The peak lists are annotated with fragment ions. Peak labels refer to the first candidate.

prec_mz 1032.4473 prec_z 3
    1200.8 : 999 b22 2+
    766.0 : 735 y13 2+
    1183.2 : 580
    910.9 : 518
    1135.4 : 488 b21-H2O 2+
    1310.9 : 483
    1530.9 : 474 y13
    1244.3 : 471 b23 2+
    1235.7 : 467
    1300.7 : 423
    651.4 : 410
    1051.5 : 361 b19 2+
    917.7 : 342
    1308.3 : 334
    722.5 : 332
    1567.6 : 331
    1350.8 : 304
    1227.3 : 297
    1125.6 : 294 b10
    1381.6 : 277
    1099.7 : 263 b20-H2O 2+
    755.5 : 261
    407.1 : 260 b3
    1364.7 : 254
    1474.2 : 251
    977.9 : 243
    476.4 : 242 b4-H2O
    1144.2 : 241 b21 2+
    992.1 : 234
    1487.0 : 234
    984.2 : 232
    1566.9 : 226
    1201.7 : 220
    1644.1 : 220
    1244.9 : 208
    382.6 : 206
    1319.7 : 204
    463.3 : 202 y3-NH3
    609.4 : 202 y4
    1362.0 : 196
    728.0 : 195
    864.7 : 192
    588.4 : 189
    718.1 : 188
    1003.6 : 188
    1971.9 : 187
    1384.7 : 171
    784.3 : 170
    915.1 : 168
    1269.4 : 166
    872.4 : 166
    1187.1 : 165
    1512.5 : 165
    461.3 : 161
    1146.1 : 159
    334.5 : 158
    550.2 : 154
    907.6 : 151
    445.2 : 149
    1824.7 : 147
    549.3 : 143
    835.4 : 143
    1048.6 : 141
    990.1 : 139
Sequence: YKDSTSLDQSPTEIPGHEDDALSEW[Dioxidation]NE
Conf.: 40%

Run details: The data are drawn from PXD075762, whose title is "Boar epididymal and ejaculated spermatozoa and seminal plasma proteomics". This one is from Sus scrofa domesticus. The digestion used trypsin. The measurements used LTQ Orbitrap Velos as the mass spectrometer and CID for fragmentation. Expect fragment mass errors of up to 0.5 m/z.